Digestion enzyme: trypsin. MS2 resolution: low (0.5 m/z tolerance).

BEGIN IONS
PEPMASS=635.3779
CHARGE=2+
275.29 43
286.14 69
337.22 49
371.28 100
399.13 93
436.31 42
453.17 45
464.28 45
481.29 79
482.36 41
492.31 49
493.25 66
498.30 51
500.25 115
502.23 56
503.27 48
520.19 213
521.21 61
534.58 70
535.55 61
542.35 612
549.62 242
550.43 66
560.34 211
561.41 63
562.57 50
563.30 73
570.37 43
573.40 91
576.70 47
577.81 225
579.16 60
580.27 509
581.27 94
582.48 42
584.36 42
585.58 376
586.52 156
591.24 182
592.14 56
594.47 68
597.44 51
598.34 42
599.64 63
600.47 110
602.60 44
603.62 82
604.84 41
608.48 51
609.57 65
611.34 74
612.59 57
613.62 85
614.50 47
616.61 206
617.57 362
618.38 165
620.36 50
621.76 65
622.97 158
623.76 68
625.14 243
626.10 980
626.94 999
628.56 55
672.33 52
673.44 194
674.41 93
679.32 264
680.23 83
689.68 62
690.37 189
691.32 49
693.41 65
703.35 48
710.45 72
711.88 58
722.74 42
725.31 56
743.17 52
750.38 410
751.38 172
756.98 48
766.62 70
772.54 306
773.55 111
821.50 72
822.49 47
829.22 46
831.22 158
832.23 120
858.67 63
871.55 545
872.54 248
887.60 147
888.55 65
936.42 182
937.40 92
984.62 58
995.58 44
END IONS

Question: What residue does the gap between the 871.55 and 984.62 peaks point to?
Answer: The observed gap, 113.07, agrees with the residue mass of leucine or isoleucine (L/I), 113.08.

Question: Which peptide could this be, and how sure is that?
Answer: GNNIVVLGVEKK, probability 99%

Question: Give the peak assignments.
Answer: 275.29 y2+, 286.14 b3+, 371.28 a4+, 399.13 b4+, 481.29 b5-NH3+, 498.30 b5+, 542.35 y5-H2O+, 560.34 y5+, 561.41 y5+ 13C, 580.27 b6-NH3+, 581.27 b6-NH3+ 13C, 597.44 b6+, 626.10 precursor-H2O++, 673.44 y6+, 674.41 y6+ 13C, 693.41 b7-NH3+, 710.45 b7+, 750.38 b8-NH3+, 751.38 b8-NH3+ 13C, 772.54 y7+, 773.55 y7+ 13C, 871.55 y8+, 872.54 y8+ 13C, 984.62 y9+, 995.58 b10+

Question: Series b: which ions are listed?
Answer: b3, b4, b5, b6, b7 and b10.

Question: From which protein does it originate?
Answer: Proteasome subunit alpha type (CGI_10025667, K1R6F1), residues 39 to 50; the same sequence is also encoded elsewhere (other genes: 1).

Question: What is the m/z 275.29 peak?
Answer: The peak at m/z 275.29 is assigned to y2+, which represents the last 2 residues (KK), charge 1+.

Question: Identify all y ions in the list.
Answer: y2, y5, y6, y7, y8 and y9.